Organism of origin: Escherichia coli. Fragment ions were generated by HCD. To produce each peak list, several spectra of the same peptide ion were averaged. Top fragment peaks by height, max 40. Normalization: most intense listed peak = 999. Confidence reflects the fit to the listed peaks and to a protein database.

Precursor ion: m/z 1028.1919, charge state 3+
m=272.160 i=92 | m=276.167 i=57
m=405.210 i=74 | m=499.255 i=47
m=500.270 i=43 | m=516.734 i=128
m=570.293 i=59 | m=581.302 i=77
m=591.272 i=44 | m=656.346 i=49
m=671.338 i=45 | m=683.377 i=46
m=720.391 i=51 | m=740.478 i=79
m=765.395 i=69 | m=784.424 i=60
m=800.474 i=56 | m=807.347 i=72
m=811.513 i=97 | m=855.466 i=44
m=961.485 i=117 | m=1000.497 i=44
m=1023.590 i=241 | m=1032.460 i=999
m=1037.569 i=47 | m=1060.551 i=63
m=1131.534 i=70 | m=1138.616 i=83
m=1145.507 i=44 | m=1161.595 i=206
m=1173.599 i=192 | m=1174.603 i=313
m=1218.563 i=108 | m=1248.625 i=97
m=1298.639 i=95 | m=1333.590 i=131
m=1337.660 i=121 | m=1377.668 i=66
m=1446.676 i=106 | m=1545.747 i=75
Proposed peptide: AGDIAAAIGLKDVTTGDTLC[Carboxymethyl]DPDAPIILER
How sure: 60%
Other possibilities: nothing close
Peaks accounted for:
m/z 499.26: b6
m/z 570.29: b7
m/z 683.38: b8
m/z 740.48: y6
m/z 811.51: y7
m/z 1023.59: y9
m/z 1138.62: y10